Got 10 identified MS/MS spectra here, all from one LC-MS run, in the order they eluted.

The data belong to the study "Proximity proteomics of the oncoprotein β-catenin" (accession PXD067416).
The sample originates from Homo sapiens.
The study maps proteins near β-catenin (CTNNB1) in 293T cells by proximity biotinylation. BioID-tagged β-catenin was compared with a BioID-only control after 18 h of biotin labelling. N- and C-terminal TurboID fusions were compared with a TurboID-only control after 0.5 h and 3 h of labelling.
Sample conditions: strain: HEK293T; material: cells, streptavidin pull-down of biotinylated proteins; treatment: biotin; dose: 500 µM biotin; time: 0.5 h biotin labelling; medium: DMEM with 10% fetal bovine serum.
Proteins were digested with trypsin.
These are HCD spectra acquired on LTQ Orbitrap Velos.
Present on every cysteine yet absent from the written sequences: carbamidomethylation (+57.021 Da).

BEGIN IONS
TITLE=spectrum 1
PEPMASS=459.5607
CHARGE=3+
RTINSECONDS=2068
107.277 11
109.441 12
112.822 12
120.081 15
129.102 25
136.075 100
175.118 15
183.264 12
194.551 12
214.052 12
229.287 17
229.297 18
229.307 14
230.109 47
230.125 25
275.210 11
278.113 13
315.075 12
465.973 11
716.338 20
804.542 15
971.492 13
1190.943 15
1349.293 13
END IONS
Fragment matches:
mz,ion
175.118,y1
716.338,y5
971.492,y8
278.113,b2
120.081,imm. F
136.075,imm. Y
Peptide candidates:
* YNQGVVEHFQR	90%
Share of listed intensity explained: 37%
Backbone bonds with an ion: 4 of 10
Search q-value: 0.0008
Stretches of unproven order: Y1-N2, G4-V6, E7-Q10

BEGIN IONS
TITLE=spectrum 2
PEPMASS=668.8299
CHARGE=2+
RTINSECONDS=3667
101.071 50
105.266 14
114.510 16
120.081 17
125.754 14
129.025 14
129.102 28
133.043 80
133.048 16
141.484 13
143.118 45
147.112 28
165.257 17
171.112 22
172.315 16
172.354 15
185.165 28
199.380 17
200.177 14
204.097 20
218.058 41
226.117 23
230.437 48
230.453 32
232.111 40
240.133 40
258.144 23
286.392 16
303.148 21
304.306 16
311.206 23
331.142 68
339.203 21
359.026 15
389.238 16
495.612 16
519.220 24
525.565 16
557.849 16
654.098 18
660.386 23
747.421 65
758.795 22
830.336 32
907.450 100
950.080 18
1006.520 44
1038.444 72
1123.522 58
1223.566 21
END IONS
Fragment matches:
mz,ion
147.112,y1
389.238,y3
660.386,y6
747.421,y7
907.450,y8
1006.520,y9
1223.566,y11
171.112,b2
331.142,b3
129.102,y1-H2O
258.144,y2-H2O
143.118,a2
303.148,a3
133.043,imm. C(cam)
Peptide candidates:
* LGCVCSSLALEK	99%
Share of listed intensity explained: 40%
Backbone bonds with an ion: 8 of 11
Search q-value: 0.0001
Stretches of unproven order: S7-A9, L10-E11

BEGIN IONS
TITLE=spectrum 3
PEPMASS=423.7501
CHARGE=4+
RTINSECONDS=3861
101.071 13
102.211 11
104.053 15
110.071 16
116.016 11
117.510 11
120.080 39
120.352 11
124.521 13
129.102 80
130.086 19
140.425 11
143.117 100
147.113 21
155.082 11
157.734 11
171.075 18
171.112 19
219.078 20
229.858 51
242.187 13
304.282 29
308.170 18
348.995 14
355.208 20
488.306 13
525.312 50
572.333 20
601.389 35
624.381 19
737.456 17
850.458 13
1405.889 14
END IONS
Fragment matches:
mz,ion
147.113,y1
355.208,y3
525.312,y5
624.381,y6
737.456,y7
171.112,b2
129.102,y1-H2O
130.086,y1-NH3
143.117,a2
308.170,internal GLH
101.071,imm. Q
110.071,imm. H
Peptide candidates:
* GLLKDAQTQLVGLHAK	90%
Share of listed intensity explained: 50%
Backbone bonds with an ion: 6 of 15
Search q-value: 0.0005
Stretches of unproven order: G1-L2, L3-Q9, G12-L13, H14-A15

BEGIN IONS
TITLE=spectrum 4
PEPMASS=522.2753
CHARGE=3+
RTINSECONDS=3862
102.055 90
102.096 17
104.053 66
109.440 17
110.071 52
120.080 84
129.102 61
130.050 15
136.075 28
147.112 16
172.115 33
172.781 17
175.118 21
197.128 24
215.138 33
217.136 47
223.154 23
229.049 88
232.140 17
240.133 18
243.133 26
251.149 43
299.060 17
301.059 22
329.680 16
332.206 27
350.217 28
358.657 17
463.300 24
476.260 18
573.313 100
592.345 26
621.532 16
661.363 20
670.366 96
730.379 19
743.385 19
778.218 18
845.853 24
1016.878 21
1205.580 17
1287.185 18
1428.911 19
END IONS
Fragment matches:
mz,ion
175.118,y1
476.260,y4
573.313,y5
670.366,y6
251.149,b2
350.217,b3
463.300,b4
592.345,b5
332.206,b3-H2O
661.363,b6-H2O
223.154,a2
102.055,imm. E
110.071,imm. H
120.080,imm. F
Peptide candidates:
* HLVLESSEPPFGPR	99%
Share of listed intensity explained: 46%
Backbone bonds with an ion: 8 of 13
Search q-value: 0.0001
Stretches of unproven order: H1-L2, S6-E8, F11-P13

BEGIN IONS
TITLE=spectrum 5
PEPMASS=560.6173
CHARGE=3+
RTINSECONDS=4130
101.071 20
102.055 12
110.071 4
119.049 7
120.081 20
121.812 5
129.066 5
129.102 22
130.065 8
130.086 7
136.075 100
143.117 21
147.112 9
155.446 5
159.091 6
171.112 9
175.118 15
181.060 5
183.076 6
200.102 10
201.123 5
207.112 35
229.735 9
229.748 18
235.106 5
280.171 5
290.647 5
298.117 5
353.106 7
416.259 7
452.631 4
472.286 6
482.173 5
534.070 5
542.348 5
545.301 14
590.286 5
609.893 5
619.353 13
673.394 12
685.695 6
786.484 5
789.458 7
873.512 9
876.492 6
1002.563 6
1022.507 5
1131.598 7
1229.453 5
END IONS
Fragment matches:
mz,ion
175.118,y1
416.259,y3
545.301,y4
673.394,y5
786.484,y6
873.512,y7
1002.563,y8
1131.598,y9
235.106,b2
207.112,a2
200.102,internal AQ
201.123,internal SL
101.071,imm. Q
102.055,imm. E
136.075,imm. Y
159.091,imm. W
Peptide candidates:
* YAQWEESLKEIQR	99%
Share of listed intensity explained: 51%
Backbone bonds with an ion: 9 of 12
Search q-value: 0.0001
Stretches of unproven order: Y1-A2, Q3-W4, I11-Q12

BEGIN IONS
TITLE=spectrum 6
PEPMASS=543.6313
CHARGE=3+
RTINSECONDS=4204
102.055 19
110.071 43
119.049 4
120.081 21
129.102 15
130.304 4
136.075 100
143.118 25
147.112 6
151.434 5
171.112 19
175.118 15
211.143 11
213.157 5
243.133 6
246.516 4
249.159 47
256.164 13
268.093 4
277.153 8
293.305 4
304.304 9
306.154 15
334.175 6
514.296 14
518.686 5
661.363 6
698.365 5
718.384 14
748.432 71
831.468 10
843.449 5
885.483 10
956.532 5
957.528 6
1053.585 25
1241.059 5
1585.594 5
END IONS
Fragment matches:
mz,ion
175.118,y1
748.432,y6
885.483,y7
956.532,y8
1053.585,y9
277.153,b2
334.175,b3
249.159,a2
143.118,internal GL-CO
171.112,internal GL
211.143,internal PL
243.133,internal LE
306.154,internal PAH
102.055,imm. E
110.071,imm. H
136.075,imm. Y
957.528,y8 13C
Peptide candidates:
* LYGLEPAHPLLYSR	99%
Share of listed intensity explained: 73%
Backbone bonds with an ion: 7 of 13
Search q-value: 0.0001
Stretches of unproven order: L1-Y2, L4-E5, P9-S13
Further peaks fit a co-eluting peptide: VGVIGFPNVGK/2 at m/z 543.82, with y1 147.112, b3 256.164, y5 514.296, y6 661.363, y7 718.384, y8 831.468

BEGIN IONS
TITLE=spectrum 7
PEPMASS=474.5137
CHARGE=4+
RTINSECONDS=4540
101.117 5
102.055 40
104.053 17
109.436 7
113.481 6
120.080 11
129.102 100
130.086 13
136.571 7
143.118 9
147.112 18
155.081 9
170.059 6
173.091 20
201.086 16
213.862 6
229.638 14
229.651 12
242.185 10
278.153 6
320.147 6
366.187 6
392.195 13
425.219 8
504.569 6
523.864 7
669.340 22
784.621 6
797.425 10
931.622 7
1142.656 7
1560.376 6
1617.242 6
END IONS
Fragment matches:
mz,ion
147.112,y1
278.153,y2
425.219,y3
669.340,y5
797.425,y6
242.185,b2
129.102,y1-H2O
130.086,y1-NH3
392.195,internal PFF
102.055,imm. E
104.053,imm. M
120.080,imm. F
Peptide candidates:
* IKLTAEAEELKPFFMK	90%
Share of listed intensity explained: 61%
Backbone bonds with an ion: 6 of 15
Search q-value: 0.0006
Stretches of unproven order: I1-K2, L3-L10, P12-F13

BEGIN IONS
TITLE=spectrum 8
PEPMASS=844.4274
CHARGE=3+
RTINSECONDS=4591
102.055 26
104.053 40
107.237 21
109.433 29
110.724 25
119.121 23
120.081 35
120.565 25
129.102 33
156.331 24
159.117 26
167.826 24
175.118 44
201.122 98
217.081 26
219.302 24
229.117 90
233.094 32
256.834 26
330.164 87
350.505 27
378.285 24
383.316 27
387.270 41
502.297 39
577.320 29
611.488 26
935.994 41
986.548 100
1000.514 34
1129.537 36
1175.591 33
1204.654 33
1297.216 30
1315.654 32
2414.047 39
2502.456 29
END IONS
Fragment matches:
mz,ion
175.118,y1
387.270,y3
502.297,y4
935.994,y17++
1000.514,y18++
229.117,b2
330.164,b3
1129.537,b21++
201.122,a2
102.055,imm. E
104.053,imm. M
Peptide candidates:
* LDTMAETNSISLNGPLRTDDLVR	90%
Share of listed intensity explained: 42%
Backbone bonds with an ion: 8 of 22
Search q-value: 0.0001
Stretches of unproven order: L1-D2, M4-A5, T7-D19

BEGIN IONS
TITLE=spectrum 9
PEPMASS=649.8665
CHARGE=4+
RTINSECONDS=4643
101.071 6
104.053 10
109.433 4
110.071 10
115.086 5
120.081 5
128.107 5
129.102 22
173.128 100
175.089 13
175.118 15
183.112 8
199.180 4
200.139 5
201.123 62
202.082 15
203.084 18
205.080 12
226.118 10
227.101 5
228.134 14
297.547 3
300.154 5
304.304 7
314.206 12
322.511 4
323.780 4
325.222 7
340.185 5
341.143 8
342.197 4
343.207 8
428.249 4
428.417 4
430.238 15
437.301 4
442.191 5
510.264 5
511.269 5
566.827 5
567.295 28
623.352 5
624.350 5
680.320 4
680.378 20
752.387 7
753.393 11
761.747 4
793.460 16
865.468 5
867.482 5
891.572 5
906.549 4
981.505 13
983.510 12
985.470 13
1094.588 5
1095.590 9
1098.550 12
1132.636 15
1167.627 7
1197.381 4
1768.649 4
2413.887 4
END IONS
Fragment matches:
mz,ion
175.118,y1
343.207,y3
430.238,y4
567.295,y5
680.378,y6
793.460,y7
906.549,y8
1132.636,y10
566.827,y10++
761.747,y21+++
201.123,b2
314.206,b3
428.249,b4
183.112,b2-H2O
1167.627,b22-NH3++
173.128,a2
200.139,internal LN-CO
226.118,internal PQ
227.101,internal PE
228.134,internal LN
325.222,internal PVK
340.185,internal PEL
341.143,internal PQD
442.191,internal PQDT
101.071,imm. Q
110.071,imm. H
Peptide candidates:
* SLLNPQDTPVKISAPELLLHSPAR	90%
Share of listed intensity explained: 58%
Backbone bonds with an ion: 11 of 23
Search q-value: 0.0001
Stretches of unproven order: S1-L2, P5-A14, P15-E16, P22-A23
Further peaks fit a co-eluting peptide: MALDIEIATYR/2 at m/z 648.34, with b2 203.084, y4 510.264, y5 623.352, y6 752.387, y7 865.468

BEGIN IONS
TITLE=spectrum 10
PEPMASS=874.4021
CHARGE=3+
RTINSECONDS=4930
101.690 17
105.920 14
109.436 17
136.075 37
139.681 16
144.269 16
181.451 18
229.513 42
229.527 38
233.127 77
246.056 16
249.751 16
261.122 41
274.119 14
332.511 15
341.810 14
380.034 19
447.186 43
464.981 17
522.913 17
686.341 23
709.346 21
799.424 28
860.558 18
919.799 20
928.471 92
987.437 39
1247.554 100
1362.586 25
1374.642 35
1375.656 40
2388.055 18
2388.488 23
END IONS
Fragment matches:
mz,ion
709.346,y5
987.437,y7
1247.554,y9
1362.586,y10
686.341,b6
799.424,b7
928.471,b8
1374.642,b12
233.127,internal PY-CO
261.122,internal PY
447.186,internal PYAD
136.075,imm. Y
1375.656,b12 13C
Peptide candidates:
* DVRDTVLEPYADPYYDYEIER	90%
Share of listed intensity explained: 61%
Backbone bonds with an ion: 7 of 20
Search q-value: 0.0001
Stretches of unproven order: D1-V6, P9-A11, P13-Y14, Y15-D16, Y17-R21